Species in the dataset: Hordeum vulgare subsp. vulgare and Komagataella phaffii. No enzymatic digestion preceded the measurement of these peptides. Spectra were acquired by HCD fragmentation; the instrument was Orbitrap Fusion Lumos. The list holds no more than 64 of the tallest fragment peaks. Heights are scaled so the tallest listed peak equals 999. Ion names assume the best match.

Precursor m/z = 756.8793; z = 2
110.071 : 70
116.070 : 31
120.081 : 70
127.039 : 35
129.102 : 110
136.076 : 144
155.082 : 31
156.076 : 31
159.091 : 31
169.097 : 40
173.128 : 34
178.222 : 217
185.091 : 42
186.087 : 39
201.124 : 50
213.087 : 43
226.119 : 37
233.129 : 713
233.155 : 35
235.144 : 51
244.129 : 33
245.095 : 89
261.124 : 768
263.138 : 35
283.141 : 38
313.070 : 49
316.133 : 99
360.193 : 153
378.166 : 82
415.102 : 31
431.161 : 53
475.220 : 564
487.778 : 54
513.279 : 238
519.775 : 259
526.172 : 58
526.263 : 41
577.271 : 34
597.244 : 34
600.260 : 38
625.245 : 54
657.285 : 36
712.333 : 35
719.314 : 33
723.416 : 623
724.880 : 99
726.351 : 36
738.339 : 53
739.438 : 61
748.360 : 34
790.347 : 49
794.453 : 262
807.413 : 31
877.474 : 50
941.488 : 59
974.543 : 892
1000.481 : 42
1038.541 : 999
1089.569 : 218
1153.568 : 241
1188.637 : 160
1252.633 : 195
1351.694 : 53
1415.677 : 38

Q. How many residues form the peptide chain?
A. It contains 14 residues.

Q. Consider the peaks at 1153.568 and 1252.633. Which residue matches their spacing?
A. The gap amounts to 99.065; the matching residue is valine (V) at residue mass 99.068.

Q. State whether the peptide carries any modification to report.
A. Yes. Present: oxidation on M6.

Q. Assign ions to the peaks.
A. 116.070 -> y1 +P, 513.279 -> y5, 723.416 -> y7 +PL, 794.453 -> y8 +A, 941.488 -> y9 +M(ox), 1038.541 -> y10 +P, 519.775 -> y10 2+, 1153.568 -> y11 +D, 1252.633 -> y12 +V, 261.124 -> b2 +PY, 360.193 -> b3 +V, 475.220 -> b4 +D, 719.314 -> b6 +PM(ox), 790.347 -> b7 +A, 1000.481 -> b9 +PL, 155.082 -> y2-H2O, 974.543 -> y10-CH4SO, 487.778 -> y10-CH4SO 2+, 1089.569 -> y11-CH4SO, 1188.637 -> y12-CH4SO, 1351.694 -> y13-CH4SO, 726.351 -> b7-CH4SO, 233.129 -> a2, 724.880 -> prec-CH4SO 2+, 748.360 -> prec-NH3 2+, 169.097 -> internal AP, 185.091 -> internal DP-CO, 213.087 -> internal DP, 235.144 -> internal YV-CO, 245.095 -> internal PM(ox), 263.138 -> internal YV, 316.133 -> internal PM(ox)A, 378.166 -> internal YVD, 431.161 -> internal DPM(ox)A, 136.076 -> Y immonium

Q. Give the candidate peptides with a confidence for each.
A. {"PYVDPM(ox)APLPRSGP": 0.99}

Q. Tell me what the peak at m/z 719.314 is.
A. m/z 719.314 is b6: the first 6 residues (PYVDPM), charge 1+.

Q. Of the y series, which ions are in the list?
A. y1, y5, y7, y8, y9, y10, y11 and y12.

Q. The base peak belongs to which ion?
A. m/z 1038.541 = y10; the last 10 residues (PMAPLPRSGP), charge 1+.